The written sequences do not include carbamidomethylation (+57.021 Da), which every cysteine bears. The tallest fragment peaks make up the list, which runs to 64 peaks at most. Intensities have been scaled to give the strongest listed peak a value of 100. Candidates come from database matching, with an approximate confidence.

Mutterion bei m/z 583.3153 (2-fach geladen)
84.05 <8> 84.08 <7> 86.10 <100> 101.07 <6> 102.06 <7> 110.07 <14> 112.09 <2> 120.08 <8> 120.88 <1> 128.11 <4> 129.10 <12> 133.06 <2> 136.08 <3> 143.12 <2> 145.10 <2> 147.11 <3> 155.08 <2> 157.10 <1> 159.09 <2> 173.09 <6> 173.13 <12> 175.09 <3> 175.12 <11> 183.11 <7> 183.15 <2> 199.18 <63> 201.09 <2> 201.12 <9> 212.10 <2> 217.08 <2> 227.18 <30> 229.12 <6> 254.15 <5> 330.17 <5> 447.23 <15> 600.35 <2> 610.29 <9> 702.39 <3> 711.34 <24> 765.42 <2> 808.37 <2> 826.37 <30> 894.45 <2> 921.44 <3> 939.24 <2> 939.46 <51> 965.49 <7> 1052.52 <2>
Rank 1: IIIDTYGGASR
Probability: 99%
Alternative assignments: nothing close
PTMs: none
Elemental formula: C51H84N14O17
Intensity explained: 73%
Bonds covered: 7 of 10
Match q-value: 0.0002
Observed mass: 1164.616 Da
Fragment ions: [(86.10, "imm(L/I)"), (199.18, "a2"), (939.46, "y9"), (826.37, "y8"), (227.18, "b2"), (711.34, "y7"), (447.23, "y5"), (175.12, "y1"), (610.29, "y6"), (201.12, "ID-CO internal"), (229.12, "ID internal"), (330.17, "IDT internal"), (136.08, "imm(Y)"), (921.44, "y9-H2O"), (808.37, "y8-H2O"), (1052.52, "y10"), (112.09, "imm(R-NH3)"), (217.08, "DT internal")]

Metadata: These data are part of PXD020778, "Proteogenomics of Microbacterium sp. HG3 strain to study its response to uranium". Taxon: Microbacterium sp. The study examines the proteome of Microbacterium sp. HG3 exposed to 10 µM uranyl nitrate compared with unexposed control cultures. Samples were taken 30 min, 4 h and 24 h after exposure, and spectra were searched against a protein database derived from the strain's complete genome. The sample was digested using trypsin. Tandem mass spectra were obtained on Q Exactive HF.